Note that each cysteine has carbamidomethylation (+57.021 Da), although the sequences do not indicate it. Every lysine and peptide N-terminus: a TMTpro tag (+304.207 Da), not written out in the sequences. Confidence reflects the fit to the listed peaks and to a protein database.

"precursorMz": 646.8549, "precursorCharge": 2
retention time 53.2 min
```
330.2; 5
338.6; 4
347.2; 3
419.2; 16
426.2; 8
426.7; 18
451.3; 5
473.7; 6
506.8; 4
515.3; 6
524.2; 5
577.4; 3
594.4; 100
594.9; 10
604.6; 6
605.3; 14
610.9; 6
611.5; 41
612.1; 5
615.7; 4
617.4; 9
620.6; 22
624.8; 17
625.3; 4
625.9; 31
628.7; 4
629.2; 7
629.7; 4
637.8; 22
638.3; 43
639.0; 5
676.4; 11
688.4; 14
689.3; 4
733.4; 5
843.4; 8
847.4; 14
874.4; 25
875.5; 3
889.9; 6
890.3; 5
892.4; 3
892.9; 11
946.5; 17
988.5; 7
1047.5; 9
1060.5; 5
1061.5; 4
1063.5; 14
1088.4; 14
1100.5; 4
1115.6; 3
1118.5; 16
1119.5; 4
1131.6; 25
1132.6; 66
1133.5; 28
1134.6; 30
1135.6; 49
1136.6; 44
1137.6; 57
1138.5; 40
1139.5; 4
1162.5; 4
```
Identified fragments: 874.4 -> y8; 637.8 -> p-H2O²⁺; 946.5 -> b6; 419.2 -> b1; 1118.5 -> b8; 847.4 -> b5; 688.4 -> y7; 605.3 -> b2; 676.4 -> b3; 617.4 -> y6; 1047.5 -> b7; 330.2 -> y3-NH3; 733.4 -> b4; 689.3 -> y7 isotope; 1119.5 -> b8 isotope; 1100.5 -> b8-H2O; 577.4 -> a2; 875.5 -> y8 isotope; 347.2 -> y3
Peptide: NWAGNVTAR (very high, 99%)
Calculated monoisotopic mass: 1291.6958 Da
Matched intensity: 20%
Bond coverage: 8 of 8
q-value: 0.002
Taxon: Streptomyces formicae
Neutral mass: 1291.695 Da

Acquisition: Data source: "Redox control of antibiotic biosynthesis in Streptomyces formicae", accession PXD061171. The biological material was derived from Streptomyces formicae. Digested with trypsin. MS2 spectra: CID, acquired on Orbitrap Eclipse. Expect fragment mass errors of up to 0.5 m/z.